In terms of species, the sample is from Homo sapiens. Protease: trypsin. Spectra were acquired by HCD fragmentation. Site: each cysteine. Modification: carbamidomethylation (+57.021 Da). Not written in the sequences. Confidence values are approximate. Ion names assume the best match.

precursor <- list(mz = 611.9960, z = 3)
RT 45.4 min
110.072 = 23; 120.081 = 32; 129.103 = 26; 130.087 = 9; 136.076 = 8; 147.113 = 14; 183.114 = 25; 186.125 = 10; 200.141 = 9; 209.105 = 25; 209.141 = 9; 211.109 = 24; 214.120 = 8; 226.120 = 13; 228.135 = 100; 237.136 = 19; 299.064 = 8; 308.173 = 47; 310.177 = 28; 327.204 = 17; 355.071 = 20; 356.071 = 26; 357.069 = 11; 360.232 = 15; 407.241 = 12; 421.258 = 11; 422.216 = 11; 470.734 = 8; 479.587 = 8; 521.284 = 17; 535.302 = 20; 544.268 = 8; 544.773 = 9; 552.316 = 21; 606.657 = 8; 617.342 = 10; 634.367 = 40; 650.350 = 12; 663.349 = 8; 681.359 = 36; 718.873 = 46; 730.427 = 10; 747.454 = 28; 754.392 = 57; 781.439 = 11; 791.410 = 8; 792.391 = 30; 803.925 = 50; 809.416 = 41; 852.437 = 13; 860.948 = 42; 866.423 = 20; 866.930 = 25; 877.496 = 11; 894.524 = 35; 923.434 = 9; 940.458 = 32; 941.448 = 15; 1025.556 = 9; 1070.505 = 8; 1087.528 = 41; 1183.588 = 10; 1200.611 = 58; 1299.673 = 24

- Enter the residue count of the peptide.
  It contains 15 residues.

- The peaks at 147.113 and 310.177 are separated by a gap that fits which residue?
  Gap 163.064: tyrosine (Y), residue mass 163.063.

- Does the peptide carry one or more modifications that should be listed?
  No, there is none to report.

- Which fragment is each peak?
  110.072: H immonium | 120.081: F immonium | 129.103: y1-H2O | 130.087: y1-NH3 | 136.076: Y immonium | 147.113: y1 | 186.125: internal NV-CO | 200.141: a2 | 209.105: internal AH | 209.141: internal HV-CO | 211.109: b2-NH3 | 214.120: internal NV | 228.135: b2 | 237.136: internal HV | 308.173: internal VAH | 310.177: y2 | 327.204: b3 | 360.232: internal VLF | 407.241: internal VAHV | 421.258: internal AHVL | 422.216: internal NVAH | 470.734: y7²⁺ | 535.302: b5 | 544.268: y8²⁺ | 544.773: y8²⁺ isotope | 552.316: y4 | 617.342: b6-NH3 | 634.367: b6 | 650.350: y10²⁺ | 663.349: y5-H2O | 681.359: y5 | 718.873: y11²⁺ | 730.427: b7-NH3 | 747.454: b7 | 754.392: y12²⁺ | 791.410: y6-H2O | 792.391: y6-NH3 | 803.925: y13²⁺ | 809.416: y6 | 852.437: y14-NH3²⁺ | 860.948: y14²⁺ | 877.496: b8-NH3 | 894.524: b8 | 923.434: y7-NH3 | 940.458: y7 | 1025.556: b9 | 1070.505: y8-NH3 | 1087.528: y8 | 1183.588: y9-NH3 | 1200.611: y9 | 1299.673: y10

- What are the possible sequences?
  LNVAHVLFMQENKYK (confidence 99%)

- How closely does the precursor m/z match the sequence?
  theoretical_mz=611.9942; error=+3.0 ppm.

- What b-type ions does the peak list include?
  b2, b3, b5, b6, b7, b8 and b9.

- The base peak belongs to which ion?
  m/z 228.135 is b2: the first 2 residues (LN), charge 1+.